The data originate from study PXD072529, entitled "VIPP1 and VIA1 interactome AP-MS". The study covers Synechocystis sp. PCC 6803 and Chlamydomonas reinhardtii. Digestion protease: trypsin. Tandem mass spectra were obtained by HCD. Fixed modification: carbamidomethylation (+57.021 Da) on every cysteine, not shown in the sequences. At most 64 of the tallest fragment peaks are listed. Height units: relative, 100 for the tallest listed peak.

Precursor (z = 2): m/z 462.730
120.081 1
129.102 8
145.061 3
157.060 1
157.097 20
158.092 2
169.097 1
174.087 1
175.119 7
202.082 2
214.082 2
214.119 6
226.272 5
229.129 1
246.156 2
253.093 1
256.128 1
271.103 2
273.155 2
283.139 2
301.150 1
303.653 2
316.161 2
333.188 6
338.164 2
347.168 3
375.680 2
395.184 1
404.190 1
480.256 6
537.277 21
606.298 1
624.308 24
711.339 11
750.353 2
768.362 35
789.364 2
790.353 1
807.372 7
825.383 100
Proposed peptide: VGGSSGFSAR (prob. 0.99)
Mods: none
Formula: C38H61N13O14
Calculated monoisotopic mass: 923.4461 Da
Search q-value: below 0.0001
From protein: Uncharacterized protein (CHLRE_03g179800v5, A8IDH9)
Neutral mass: 923.445 Da
Residues whose order the peaks leave open: none
Fragment ions: y1 175.119, y2 246.156, y3 333.188, y4 480.256, y5 537.277, y6 624.308, y7 711.339, y8 768.362, y9 825.383, b2 157.097, b3 214.119, b4 301.150, y1-NH3 158.092, y2-NH3 229.129, y3-NH3 316.161, y6-H2O 606.298, y6-H2O(2+) 303.653, y7-H2O(2+) 347.168, y8-H2O(2+) 375.680, y9-H2O 807.372, y9-H2O(2+) 404.190, b4-H2O 283.139, a2 129.102, a4 273.155, internal GS 145.061, internal GGS 202.082, imm F 120.081